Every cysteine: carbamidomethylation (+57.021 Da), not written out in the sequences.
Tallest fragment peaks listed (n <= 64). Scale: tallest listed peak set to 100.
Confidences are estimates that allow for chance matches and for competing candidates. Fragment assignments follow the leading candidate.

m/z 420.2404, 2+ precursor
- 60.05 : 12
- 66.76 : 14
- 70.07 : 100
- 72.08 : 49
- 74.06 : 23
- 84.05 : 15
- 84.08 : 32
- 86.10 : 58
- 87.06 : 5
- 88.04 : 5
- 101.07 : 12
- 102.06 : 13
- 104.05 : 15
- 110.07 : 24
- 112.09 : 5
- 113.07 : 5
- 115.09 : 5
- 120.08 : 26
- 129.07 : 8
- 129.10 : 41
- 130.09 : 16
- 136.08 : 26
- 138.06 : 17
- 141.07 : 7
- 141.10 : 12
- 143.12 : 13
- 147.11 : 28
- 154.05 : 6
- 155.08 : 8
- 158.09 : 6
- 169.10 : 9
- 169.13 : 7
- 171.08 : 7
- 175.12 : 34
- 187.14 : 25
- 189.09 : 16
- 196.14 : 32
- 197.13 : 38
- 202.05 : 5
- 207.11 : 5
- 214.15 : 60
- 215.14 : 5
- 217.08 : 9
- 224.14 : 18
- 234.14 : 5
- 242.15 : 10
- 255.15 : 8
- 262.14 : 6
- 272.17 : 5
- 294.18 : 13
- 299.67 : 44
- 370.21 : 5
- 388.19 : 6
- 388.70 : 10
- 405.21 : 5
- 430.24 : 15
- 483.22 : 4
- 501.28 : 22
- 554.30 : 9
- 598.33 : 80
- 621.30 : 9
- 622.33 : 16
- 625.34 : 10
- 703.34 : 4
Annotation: 175.12 is y1 | 272.17 is y2 | 430.24 is y4 | 501.28 is y5 | 598.33 is y6 | 299.67 is y6 2+ | 242.15 is b2 | 158.09 is y1-NH3 | 255.15 is y2-NH3 | 207.11 is y4-NH3 2+ | 224.14 is b2-H2O | 101.07 is a1 | 214.15 is a2 | 129.07 is internal AG | 141.10 is internal PA-CO | 169.10 is internal PA | 70.07 is P immonium | 74.06 is T immonium | 84.05 is Q-NH3 immonium | 86.10 is L/I immonium | 112.09 is R-NH3 immonium
Top hit: QLPAGTPR
Reliability: 99%
Could also be: n/a
Modifications: none
Mass error: +0.2 ppm
Cleavages seen: 5 of 7
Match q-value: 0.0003
Source protein: WD40-like repeat/amidohydrolase domain protein (MXAN_0075, Q1DG65)
Residues: 356-363

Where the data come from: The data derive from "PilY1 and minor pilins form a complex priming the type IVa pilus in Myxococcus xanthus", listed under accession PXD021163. The biological source of the sample is Myxococcus xanthus DK 1622. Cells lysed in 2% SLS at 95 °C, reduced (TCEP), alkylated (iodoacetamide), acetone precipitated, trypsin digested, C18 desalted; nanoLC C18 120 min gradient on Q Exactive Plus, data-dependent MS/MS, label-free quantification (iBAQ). Conditions of this sample: strain: DK1622 derivative. Digestion of the proteins employed trypsin.